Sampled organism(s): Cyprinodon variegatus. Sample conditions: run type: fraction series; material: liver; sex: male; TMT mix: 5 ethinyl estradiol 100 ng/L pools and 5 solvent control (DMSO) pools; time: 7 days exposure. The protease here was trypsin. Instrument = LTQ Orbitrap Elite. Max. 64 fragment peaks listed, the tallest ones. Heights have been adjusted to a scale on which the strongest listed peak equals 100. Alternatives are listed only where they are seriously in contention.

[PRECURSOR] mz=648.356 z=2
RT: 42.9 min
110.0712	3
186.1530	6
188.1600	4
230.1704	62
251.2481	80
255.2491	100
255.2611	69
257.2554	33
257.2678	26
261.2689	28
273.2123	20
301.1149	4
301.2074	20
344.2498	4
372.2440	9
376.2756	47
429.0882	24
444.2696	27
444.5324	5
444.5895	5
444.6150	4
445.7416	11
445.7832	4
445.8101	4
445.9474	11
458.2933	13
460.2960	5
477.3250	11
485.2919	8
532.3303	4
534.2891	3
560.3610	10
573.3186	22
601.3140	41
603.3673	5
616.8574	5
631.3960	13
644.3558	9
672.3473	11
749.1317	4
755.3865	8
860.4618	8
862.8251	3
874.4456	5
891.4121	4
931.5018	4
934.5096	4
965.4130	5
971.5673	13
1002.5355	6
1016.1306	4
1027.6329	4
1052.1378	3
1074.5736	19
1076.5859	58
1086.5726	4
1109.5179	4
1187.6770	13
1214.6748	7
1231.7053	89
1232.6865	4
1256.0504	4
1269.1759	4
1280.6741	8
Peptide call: (+229.16)-AANDAM(+15.99)TK(+229.16)
Confidence: 99%
Close rivals: none in contention
Cleavages seen: 6 of 7; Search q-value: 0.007; Source protein: Peroxisomal 2,4-dienoyl-CoA reductase [(3E)-enoyl-CoA-producing] (A0A3Q2DM43); Residues: 189-196; Species: Cyprinodon variegatus; Observed mass: 1294.697 Da; Residues the ladder does not order: N3-D4
Identified fragments:
110.0712	3 unassigned
186.1530	6 unassigned
188.1600	4 unassigned
230.1704	62 intact tag
251.2481	80 unassigned
255.2491	100 unassigned
255.2611	69 unassigned
257.2554	33 unassigned
257.2678	26 unassigned
261.2689	28 unassigned
273.2123	20 a1
301.1149	4 unassigned
301.2074	20 b1
344.2498	4 a2
372.2440	9 b2
376.2756	47 y1
429.0882	24 unassigned
444.2696	27 unassigned
444.5324	5 unassigned
444.5895	5 unassigned
444.6150	4 unassigned
445.7416	11 unassigned
445.7832	4 unassigned
445.8101	4 unassigned
445.9474	11 unassigned
458.2933	13 a3
460.2960	5 y2-NH3
477.3250	11 y2
485.2919	8 unassigned
532.3303	4 unassigned
534.2891	3 unassigned
560.3610	10 y3-CH4SO
573.3186	22 a4
601.3140	41 b4
603.3673	5 unassigned
616.8574	5 unassigned
631.3960	13 y4-CH4SO
644.3558	9 a5
672.3473	11 b5
749.1317	4 unassigned
755.3865	8 b6-CH4SO
860.4618	8 y6-CH4SO
862.8251	3 unassigned
874.4456	5 unassigned
891.4121	4 unassigned
931.5018	4 y7-CH4SO
934.5096	4 unassigned
965.4130	5 unassigned
971.5673	13 unassigned
1002.5355	6 unassigned
1016.1306	4 unassigned
1027.6329	4 unassigned
1052.1378	3 unassigned
1074.5736	19 unassigned
1076.5859	58 unassigned
1086.5726	4 unassigned
1109.5179	4 unassigned
1187.6770	13 unassigned
1214.6748	7 unassigned
1231.7053	89 unassigned
1232.6865	4 unassigned
1256.0504	4 unassigned
1269.1759	4 unassigned
1280.6741	8 unassigned